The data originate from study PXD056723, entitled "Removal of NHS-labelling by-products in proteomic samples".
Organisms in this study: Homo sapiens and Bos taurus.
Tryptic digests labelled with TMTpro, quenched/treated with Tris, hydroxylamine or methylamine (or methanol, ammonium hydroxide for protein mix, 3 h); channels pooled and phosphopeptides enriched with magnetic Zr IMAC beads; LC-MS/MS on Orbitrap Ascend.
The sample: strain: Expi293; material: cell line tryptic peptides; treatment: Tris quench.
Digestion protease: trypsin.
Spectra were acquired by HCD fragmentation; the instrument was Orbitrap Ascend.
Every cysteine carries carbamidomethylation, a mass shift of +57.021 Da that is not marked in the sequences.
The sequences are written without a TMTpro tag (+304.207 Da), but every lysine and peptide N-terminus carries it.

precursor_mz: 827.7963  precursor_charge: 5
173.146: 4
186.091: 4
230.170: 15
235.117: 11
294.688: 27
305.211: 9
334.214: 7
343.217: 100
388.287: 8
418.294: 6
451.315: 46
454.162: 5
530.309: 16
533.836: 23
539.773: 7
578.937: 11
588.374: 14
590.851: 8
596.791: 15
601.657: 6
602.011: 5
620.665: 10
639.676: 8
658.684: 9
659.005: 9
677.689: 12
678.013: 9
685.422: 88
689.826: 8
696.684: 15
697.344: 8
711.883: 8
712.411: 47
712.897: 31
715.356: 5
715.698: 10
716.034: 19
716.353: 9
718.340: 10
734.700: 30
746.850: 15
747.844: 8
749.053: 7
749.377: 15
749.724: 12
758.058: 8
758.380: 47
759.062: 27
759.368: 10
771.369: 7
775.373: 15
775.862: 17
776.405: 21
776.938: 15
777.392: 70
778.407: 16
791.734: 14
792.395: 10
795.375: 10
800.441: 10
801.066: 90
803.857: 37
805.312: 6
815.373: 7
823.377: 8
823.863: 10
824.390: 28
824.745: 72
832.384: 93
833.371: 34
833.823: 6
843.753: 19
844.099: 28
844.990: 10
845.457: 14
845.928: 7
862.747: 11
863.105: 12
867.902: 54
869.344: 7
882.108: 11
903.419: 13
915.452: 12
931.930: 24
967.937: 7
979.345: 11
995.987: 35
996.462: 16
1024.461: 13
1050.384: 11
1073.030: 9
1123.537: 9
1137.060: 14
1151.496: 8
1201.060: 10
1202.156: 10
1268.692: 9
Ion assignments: 451.315: y1 +K, 588.374: y2 +H, 294.688: y2²⁺, 685.422: y3 +P, 343.217: y3²⁺, 800.441: y4 +D, 539.773: y6²⁺ +YD, 596.791: y7²⁺ +N, 689.826: y9²⁺ +GE, 718.340: y10²⁺ +G, 746.850: y11²⁺ +G, 775.373: y12²⁺ +G, 803.857: y13²⁺ +G, 832.384: y14²⁺ +G, 867.902: y15²⁺ +A, 578.937: y15³⁺, 903.419: y16²⁺ +A, 931.930: y17²⁺ +G, 1024.461: y20²⁺ +GGA, 418.294: b1 +L, 533.836: b4²⁺ +KTD, 590.851: b5²⁺ +N, 712.411: b8²⁺ +AGD, 601.657: b12³⁺, 620.665: b13³⁺ +G, 639.676: b14³⁺ +G, 658.684: b15³⁺ +G, 677.689: b16³⁺ +G, 696.684: b17³⁺ +G, 1073.030: b18²⁺ +G, 715.698: b18³⁺, 734.700: b19³⁺ +G, 1137.060: b20²⁺ +A, 758.380: b20³⁺, 777.392: b21³⁺ +G, 801.066: b22³⁺ +A, 824.745: b23³⁺ +A, 843.753: b24³⁺ +G, 862.747: b25³⁺ +G, 795.375: y13-NH3²⁺, 823.377: y14-H2O²⁺, 823.863: y14-NH3²⁺, 824.390: precursor-NH3⁵⁺, 235.117: internal PH, 305.211: intact tag, 716.034: b18³⁺ isotope
Matches:
1. LKTDNAGDQHGGGGGGGGGAGAAGGGGGGENYDDPHK | very high
Precursor mass error: -12.2 ppm
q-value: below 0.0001
From protein: Heterogeneous nuclear ribonucleoprotein L (HNRNPL, P14866)
Position in protein: 61-97
Protein's organism: Homo sapiens
Measured neutral mass: 4133.945 Da
Residues the ladder does not order: K2-D4, A6-D8, Q9-G12, G29-E30, Y32-D33